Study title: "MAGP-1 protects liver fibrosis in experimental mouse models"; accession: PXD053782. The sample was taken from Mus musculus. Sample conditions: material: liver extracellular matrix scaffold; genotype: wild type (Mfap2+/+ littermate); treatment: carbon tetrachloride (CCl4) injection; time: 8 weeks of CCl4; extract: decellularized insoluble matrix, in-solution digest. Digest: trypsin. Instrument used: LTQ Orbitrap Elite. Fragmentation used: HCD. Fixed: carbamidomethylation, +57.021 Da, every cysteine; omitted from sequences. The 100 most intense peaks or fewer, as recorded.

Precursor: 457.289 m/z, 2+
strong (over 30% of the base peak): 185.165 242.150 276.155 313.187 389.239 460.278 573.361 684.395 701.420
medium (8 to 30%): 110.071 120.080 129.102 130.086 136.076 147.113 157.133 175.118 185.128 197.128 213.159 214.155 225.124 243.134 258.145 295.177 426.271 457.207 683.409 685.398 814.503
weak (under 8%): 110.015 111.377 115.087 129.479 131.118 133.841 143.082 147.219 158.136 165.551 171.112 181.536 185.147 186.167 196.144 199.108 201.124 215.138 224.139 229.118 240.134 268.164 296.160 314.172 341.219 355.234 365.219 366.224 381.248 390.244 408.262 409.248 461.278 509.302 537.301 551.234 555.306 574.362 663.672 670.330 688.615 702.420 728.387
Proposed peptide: VLQLALEK
How sure: secure
Next best: none found
PTMs: none; Matched intensity: 73%; Cleavages seen: 7 of 7; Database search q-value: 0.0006; Taxon: Mus musculus; Measured neutral mass: 912.563 Da
Peak identities: y1-H2O (129.102), y1-NH3 (130.086), y1 (147.113), int LA-CO (157.133), int LA-CO M+1 (158.136), int LA (185.128), a2 (185.165), a2 M+1 (186.167), b2 (213.159), int LQ-CO (214.155), int LE-CO (215.138), int LE-H2O (225.124), int LQ (242.150), int LE (243.134), y2-H2O (258.145), y2 (276.155), int ALE-H2O (296.160), int QLA (313.187), int ALE (314.172), b3 (341.219), int LQL (355.234), y3 (389.239), y3 M+1 (390.244), int LQLA (426.271), y4 (460.278), y4 M+1 (461.278), y5 (573.361), y5 M+1 (574.362), y6-H2O (683.409), y6-NH3 (684.395), y6-NH3 M+1 (685.398), y6 (701.420), y6 M+1 (702.420), y7 (814.503)